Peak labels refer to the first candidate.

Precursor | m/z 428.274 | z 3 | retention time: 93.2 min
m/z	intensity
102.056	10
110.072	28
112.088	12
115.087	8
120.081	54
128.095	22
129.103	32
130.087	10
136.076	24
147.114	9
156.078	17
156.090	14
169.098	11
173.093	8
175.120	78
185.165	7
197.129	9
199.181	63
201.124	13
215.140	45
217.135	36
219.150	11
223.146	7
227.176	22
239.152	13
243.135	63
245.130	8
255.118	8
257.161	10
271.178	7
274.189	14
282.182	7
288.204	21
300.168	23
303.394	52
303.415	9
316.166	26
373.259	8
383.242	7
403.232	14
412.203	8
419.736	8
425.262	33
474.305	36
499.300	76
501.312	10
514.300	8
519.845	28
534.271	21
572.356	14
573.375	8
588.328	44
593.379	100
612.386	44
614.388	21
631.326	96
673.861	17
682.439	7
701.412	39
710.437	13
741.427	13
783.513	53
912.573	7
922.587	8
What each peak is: 112.09 R-NH3 immonium | 120.08 F immonium | 175.12 y1+ | 217.14 a2+ | 245.13 b2+ | 257.16 y2-NH3+ | 274.19 y2+ | 373.26 y3+ | 474.31 y4+ | 519.85 y9++ | 573.38 y5+ | 593.38 y10++ | 682.44 a6+ | 710.44 b6+ | 783.51 y7+ | 922.59 y8-NH3+
Matches:
1) PFVRPLVTVVR, 0.99
PTMs: none
Formula: C61H103N17O13
Monoisotopic mass: 1281.7921 Da
Intensity explained: 31%
Bonds covered: 8 of 10
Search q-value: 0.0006
From protein: Putative lipoyltransferase 2, mitochondrial (Lipt2, Q9VN27)
Species: Drosophila melanogaster
Precursor neutral mass: 1281.800 Da

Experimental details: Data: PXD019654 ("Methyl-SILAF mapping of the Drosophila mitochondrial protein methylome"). The sample analysed here came from Drosophila melanogaster. Digestion protease: trypsin. The data were collected using HCD fragmentation.